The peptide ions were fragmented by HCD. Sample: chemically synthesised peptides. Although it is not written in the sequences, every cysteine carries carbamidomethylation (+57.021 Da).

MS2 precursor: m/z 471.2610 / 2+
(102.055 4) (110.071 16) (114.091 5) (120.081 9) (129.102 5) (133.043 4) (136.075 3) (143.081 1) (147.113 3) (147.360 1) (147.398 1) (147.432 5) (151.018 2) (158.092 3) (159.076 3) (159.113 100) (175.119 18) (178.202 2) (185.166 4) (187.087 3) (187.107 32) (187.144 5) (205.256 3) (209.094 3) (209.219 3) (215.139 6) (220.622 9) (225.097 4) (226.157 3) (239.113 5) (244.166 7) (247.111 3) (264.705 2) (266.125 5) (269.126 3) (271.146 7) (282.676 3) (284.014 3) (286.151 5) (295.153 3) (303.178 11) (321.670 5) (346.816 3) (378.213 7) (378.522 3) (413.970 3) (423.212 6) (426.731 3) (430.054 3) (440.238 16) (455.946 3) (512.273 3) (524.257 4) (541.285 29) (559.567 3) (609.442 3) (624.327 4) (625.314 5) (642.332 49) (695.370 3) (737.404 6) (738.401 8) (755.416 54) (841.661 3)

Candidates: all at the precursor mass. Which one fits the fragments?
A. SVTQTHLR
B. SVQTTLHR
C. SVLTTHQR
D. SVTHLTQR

C - SVLTTHQR. Matched b and y ions by option: 4 for A, 4 for B, 10 for C and 5 for D.

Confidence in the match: 99%
Fragment matches:
- immonium H, 110.07
- y1-NH3, 158.09
- a2, 159.11
- y1, 175.12
- b2, 187.11
- internal LT-CO, 187.14
- internal LT, 215.14
- internal TH, 239.11
- internal HQ, 266.13
- y4^2, 271.15
- y2-NH3, 286.15
- y2, 303.18
- y5^2, 321.67
- y6^2, 378.21
- y3-NH3, 423.21
- y3, 440.24
- y4-NH3, 524.26
- y4, 541.29
- y5-H2O, 624.33
- y5, 642.33
- y6-H2O, 737.40
- y6, 755.42